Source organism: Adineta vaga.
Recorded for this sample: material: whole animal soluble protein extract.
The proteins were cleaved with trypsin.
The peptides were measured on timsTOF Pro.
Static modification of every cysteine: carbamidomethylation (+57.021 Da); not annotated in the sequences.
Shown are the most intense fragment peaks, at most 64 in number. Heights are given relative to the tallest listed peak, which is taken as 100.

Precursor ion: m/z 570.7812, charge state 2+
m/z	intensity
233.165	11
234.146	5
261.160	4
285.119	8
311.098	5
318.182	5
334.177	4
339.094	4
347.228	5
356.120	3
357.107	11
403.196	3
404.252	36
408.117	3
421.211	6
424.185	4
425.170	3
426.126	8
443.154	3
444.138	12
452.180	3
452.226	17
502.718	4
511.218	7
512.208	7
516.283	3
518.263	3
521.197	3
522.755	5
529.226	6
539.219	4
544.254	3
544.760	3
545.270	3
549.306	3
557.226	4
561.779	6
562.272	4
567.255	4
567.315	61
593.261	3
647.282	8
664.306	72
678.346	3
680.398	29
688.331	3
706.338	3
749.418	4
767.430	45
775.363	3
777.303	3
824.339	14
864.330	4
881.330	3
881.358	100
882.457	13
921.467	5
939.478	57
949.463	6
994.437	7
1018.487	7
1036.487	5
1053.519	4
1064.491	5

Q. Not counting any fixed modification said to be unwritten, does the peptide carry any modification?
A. No modification to report.

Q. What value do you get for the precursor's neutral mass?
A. Taking the proton mass 1.00728 off the m/z and then multiplying by 2 gives 1139.548 Da.

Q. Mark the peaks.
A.
y2: 234.146
y3: 347.228
y4: 404.252
y5: 567.315
y6: 680.398
y7: 767.430
y8: 882.457
y9: 939.478
y10: 1053.519
b10: 994.437
y5-H2O: 549.306
y7-H2O: 749.418
y9-H2O: 921.467
y10-NH3: 1036.487
y10-H2O 2+: 518.263
b4-H2O: 356.120
b4-NH3: 357.107
b5-H2O: 443.154
b5-NH3: 444.138
b6-NH3: 557.226
b8-NH3: 777.303
parent-H2O 2+: 561.779
parent-NH3 2+: 562.272
internal LYG: 334.177
internal SLYG: 421.211

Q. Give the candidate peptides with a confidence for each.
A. SNGDSLYGLSK 0.99

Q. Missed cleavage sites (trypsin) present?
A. None present.

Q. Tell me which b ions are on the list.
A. b10.

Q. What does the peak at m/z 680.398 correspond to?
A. At m/z 680.398 the ion is y6, which denotes the last 6 residues (LYGLSK), charge 1+.